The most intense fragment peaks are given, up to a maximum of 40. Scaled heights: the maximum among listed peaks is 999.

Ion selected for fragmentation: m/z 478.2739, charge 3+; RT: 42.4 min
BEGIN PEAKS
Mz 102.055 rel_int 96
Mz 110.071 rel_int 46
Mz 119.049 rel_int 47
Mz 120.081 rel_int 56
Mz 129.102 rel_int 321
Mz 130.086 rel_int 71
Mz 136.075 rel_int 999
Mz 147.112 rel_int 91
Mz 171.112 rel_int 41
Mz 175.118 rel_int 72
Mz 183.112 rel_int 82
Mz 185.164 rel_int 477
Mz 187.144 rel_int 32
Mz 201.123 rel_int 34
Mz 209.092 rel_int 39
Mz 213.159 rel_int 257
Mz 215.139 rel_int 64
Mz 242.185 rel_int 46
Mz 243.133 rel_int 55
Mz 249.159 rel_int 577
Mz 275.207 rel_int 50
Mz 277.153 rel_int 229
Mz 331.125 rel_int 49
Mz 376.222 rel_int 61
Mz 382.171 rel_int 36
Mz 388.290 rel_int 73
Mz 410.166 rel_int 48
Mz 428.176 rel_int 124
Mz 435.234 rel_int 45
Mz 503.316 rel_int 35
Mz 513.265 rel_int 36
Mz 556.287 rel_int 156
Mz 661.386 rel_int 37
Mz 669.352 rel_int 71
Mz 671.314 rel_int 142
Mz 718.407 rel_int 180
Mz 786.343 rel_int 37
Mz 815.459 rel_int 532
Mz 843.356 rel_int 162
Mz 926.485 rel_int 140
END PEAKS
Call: YIVIEPGGTDLKK (almost certain, 99%)
Calculated mass: 1431.7973 Da
Bond coverage: 9 of 12
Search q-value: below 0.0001
Protein: DNA-directed RNA polymerase subunit beta' (rpoC, A0AA87NRH8)
Location: 134-146
Marked peaks: 136.075 [Y immonium]; 249.159 [a2]; 815.459 [y8]; 185.164 [internal IV-CO]; 129.102 [y1-H2O]; 213.159 [internal IV]; 277.153 [b2]; 718.407 [y7]; 926.485 [y9-H2O]; 428.176 [internal PGGTD]; 102.055 [E immonium]; 147.112 [y1]; 388.290 [y3]; 130.086 [y1-NH3]; 215.139 [internal IE-CO]; 376.222 [b3]; 243.133 [internal IE]; 275.207 [y2]; 331.125 [internal GGTD]; 242.185 [internal LK]; 661.386 [y6]; 503.316 [y4]

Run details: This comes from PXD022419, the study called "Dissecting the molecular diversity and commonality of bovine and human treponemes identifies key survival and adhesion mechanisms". Conditions of this sample: material: cell pellet. Proteins were digested with trypsin. Run on Q Exactive.